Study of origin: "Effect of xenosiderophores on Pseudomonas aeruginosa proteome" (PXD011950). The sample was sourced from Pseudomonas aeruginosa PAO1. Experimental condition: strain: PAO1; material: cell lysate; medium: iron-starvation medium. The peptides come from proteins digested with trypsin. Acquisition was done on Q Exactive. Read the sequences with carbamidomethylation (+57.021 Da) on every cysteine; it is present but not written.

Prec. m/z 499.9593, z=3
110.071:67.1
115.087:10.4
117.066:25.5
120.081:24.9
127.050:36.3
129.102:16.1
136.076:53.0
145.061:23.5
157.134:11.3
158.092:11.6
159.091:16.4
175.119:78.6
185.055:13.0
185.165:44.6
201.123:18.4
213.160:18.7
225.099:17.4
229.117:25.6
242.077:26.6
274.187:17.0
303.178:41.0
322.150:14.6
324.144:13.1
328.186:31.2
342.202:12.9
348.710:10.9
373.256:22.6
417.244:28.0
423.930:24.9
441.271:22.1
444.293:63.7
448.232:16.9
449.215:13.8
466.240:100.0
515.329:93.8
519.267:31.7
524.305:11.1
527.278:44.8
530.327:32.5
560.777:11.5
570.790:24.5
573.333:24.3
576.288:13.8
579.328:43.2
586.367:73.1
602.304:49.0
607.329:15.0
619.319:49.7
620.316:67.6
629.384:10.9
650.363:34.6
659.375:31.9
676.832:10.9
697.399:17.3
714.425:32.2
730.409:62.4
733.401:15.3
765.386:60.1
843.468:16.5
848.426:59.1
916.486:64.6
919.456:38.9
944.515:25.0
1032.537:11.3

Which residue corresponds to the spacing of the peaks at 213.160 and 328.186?
For a gap of 115.026, the match is aspartate (D), with residue mass 115.027.

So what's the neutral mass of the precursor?
Taking the proton mass 1.00728 off the m/z and then multiplying by 3 gives 1496.856 Da.

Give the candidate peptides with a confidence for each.
IVDLLTEQAAAVVR (0.99)

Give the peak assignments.
158.092 -> y1-NH3+, 175.119 -> y1+, 185.165 -> a2+, 213.160 -> b2+, 274.187 -> y2+, 328.186 -> b3+, 342.202 -> int(DLL), 373.256 -> y3+, 441.271 -> b4+, 444.293 -> y4+, 515.329 -> y5+, 586.367 -> y6+, 697.399 -> y7-NH3+, 714.425 -> y7+, 843.468 -> y8+, 944.515 -> y9+
Likely also present: RGAYATLDALYGAR, 3+, precursor 499.93. Ions: 303.178 -> y3+, 448.232 -> b4+, 466.240 -> y4+, 519.267 -> b5+, 579.328 -> y5+, 620.316 -> b6+, 650.363 -> y6+, 733.401 -> b7+, 765.386 -> y7+, 848.426 -> b8+, 919.456 -> b9+